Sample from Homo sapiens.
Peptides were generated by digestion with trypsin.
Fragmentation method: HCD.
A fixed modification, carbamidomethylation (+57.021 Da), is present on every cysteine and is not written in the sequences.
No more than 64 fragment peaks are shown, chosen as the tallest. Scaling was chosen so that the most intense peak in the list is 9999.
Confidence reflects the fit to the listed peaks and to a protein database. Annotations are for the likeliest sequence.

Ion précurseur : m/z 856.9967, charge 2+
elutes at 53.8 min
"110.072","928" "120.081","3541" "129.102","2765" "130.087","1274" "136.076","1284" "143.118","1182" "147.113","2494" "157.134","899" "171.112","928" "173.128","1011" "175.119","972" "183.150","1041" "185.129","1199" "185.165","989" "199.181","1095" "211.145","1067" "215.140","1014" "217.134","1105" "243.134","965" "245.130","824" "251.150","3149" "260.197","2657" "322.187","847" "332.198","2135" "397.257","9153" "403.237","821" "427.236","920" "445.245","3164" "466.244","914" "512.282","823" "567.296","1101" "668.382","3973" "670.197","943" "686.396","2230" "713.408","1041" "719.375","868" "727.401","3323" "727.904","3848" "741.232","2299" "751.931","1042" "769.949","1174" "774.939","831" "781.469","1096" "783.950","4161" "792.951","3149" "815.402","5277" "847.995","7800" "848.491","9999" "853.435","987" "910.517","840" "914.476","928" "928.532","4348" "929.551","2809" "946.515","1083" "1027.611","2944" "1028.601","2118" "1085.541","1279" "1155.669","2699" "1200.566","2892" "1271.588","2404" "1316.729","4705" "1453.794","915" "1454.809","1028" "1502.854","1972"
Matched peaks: y1 +K = 147.113, y2 +L = 260.197, y3 +H = 397.257, y4 +D = 512.282, y5 +R = 668.382, y6 +L = 781.469, y7 +F = 928.532, y8 +V = 1027.611, y9 +Q = 1155.669, y12 +FSL = 1502.854, y12²⁺ = 751.931, b2 +LP = 211.145, b4 +FS = 445.245, b6 +LQ = 686.396, b11 = 1316.729, b12 +H = 1453.794, b12²⁺ = 727.401, b13²⁺ +L = 783.950, y1-H2O = 129.102, y1-NH3 = 130.087, y7-H2O = 910.517, b4-H2O = 427.236, b9-NH3 = 1028.601, b13-H2O²⁺ = 774.939, a2 = 183.150, precursor-H2O²⁺ = 847.995, precursor-NH3²⁺ = 848.491, int. PF-CO = 217.134, int. PF = 245.130, int. HL = 251.150, H immonium = 110.072, F immonium = 120.081, b12²⁺ M+1 = 727.904, b12 M+1 = 1454.809
Peptide matches: {"LPFSLQVFLRDHLK": 0.99}
Modified residues: none; Formula: C82H129N21O19; Calculated mass: 1711.9774 Da; Precursor mass error: +0.9 ppm; Bond coverage: 11 of 13; From protein: Volume-regulated anion channel subunit LRRC8E (LRRC8E, Q6NSJ5); Measured neutral mass: 1711.979 Da